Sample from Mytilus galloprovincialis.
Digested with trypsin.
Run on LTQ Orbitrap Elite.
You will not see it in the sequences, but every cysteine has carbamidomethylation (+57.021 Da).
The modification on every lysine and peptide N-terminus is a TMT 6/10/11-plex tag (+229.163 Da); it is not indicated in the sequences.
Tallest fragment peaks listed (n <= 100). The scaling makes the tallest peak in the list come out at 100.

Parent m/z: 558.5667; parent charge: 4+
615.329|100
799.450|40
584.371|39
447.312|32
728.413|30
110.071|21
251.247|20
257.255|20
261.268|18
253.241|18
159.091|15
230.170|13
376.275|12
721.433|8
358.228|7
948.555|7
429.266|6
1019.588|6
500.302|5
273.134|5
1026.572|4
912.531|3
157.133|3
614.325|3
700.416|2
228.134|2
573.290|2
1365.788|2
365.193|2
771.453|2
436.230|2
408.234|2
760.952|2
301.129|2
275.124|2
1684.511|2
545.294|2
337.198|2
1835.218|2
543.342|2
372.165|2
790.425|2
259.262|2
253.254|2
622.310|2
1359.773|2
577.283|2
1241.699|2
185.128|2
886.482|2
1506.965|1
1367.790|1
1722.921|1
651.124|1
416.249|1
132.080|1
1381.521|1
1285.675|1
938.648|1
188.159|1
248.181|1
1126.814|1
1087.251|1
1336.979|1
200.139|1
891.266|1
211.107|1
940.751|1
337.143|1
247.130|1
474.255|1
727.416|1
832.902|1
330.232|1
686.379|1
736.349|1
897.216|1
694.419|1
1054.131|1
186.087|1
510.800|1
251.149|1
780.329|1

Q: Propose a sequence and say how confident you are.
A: QAADIAINWAGGLHHAK - 0.99

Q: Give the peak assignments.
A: 110.071 is Imm-H, 157.133 is int IA-CO, 159.091 is Imm-W, 185.128 is int IA, 186.087 is int AGG, 200.139 is int IN-CO, 228.134 is int IN, 230.170 is tag ion, 247.130 is int HH-CO, 251.149 is int LH, 273.134 is int NW-CO, 275.124 is int HH, 301.129 is int NW, 330.232 is a1, 358.228 is b1, 365.193 is int GGLH, 372.165 is int NWA, 376.275 is y1, 429.266 is b2, 447.312 is y2, 500.302 is b3, 584.371 is y3, 615.329 is b4, 700.416 is a5, 721.433 is y4, 728.413 is b5, 771.453 is a6, 799.450 is b6, 912.531 is b7, 948.555 is y7, 1019.588 is y8, 1026.572 is b8

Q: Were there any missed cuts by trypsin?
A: It has none.

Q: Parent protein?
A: Histone deacetylase (MGAL_10B094344, A0A8B6CG13), residues 126 to 142.

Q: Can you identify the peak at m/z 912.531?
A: At m/z 912.531: b7, corresponding to the first 7 residues (QAADIAI), charge 1+.